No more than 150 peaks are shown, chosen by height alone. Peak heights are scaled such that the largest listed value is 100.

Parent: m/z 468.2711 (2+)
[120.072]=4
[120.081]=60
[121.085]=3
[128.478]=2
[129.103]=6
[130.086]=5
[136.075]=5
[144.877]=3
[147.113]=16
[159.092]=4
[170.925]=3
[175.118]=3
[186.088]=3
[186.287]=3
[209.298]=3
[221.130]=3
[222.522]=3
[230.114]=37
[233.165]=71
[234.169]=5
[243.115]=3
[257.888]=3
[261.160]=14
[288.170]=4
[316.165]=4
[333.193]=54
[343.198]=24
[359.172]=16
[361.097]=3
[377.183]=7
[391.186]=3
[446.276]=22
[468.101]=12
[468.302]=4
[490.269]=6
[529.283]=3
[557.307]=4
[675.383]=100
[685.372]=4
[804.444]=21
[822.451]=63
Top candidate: LFTQIWK (good)
Mass error: +0.0 ppm
Intensity explained: 88%
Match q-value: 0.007
Taxon: Trichoplusia ni
Precursor neutral mass: 934.528 Da
Order not shown by the fragments: T3-Q4
Fragment ions:
ion	m/z
imm F	120.08
imm F 13C	121.09
y1-H2O	129.10
y1-NH3	130.09
y1	147.11
imm W	159.09
TQ internal	230.11
a2	233.17
a2 13C	234.17
b2	261.16
y2-NH3	316.17
y2	333.19
TQI internal	343.20
FTQ-H2O internal	359.17
FTQ internal	377.18
y3	446.28
b4	490.27
y4-NH3	557.31
y5	675.38
y6-H2O	804.44
y6	822.45

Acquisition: The study's record names Spodoptera frugiperda and Trichoplusia ni. Sample conditions: strain: High Five; material: cells; extract: tryptic peptides, high pH reversed-phase prefractionated; method: MaxQuant Andromeda peak list, HCD FTMS. The digest was prepared with trypsin. Fragment peaks have been charge-reduced to 1+ wherever their charge could be determined.